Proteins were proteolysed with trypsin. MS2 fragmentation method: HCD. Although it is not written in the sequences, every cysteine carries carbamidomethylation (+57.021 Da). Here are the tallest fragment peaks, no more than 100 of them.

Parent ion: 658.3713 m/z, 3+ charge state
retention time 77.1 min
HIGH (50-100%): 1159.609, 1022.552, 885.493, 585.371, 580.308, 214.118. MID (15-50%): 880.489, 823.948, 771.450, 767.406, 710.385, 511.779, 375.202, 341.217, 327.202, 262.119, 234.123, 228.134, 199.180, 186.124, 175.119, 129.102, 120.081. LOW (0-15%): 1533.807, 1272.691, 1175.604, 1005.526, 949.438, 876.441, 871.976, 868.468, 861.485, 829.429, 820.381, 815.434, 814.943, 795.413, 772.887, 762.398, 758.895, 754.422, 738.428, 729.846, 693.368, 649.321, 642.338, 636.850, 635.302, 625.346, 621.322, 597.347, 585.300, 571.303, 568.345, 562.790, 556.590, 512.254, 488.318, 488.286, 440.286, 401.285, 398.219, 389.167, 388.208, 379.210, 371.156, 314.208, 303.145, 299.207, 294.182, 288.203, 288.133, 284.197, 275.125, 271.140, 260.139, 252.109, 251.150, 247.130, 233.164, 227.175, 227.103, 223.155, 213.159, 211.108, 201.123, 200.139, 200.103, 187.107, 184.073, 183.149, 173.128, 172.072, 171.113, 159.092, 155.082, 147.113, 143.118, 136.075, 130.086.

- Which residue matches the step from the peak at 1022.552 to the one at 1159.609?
  gap=137.057; residue=histidine (H); residue mass=137.059

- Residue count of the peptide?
  Residues: 16.

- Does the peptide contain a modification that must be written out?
  Yes, the peptide bears carbamylation on the N-terminus.

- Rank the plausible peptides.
  1. (+43.01)-GLLINFIHHNWPSLLR: 90%

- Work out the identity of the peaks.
    120.08 Imm-F
  159.09 Imm-W
  173.13 internal-SL-CO
  175.12 y1
  186.12 a2
  199.18 internal-LL-CO
  200.14 internal-IN-CO
  201.12 internal-SL
  214.12 b2
  223.16 internal-IH-CO
  227.18 internal-LL
  228.13 internal-IN
  234.12 internal-NF-CO
  247.13 internal-HH-CO
  251.15 internal-IH
  252.11 internal-HN
  262.12 internal-NF
  275.13 internal-HH
  288.20 y2
  299.21 a3
  314.21 internal-SLL
  327.20 b3
  341.22 internal-LIN
  375.20 internal-INF
  388.21 internal-IHH
  389.17 internal-HHN
  398.22 internal-FIH
  401.29 y3
  440.29 b4
  488.29 internal-LINF
  488.32 y4
  511.78 y8^2+
  568.35 y5-NH3
  571.30 y9-H2O^2+
  580.31 y9^2+
  585.37 y5
  636.85 y10^2+
  710.39 y11^2+
  754.42 y6-NH3
  758.90 y12-NH3^2+
  767.41 y12^2+
  771.45 y6
  814.94 y13-H2O^2+
  815.43 y13-NH3^2+
  823.95 y13^2+
  868.47 y7-NH3
  871.98 y14-NH3^2+
  880.49 y14^2+
  885.49 y7
  1005.53 y8-NH3
  1022.55 y8
  1159.61 y9
  1272.69 y10
  1533.81 y12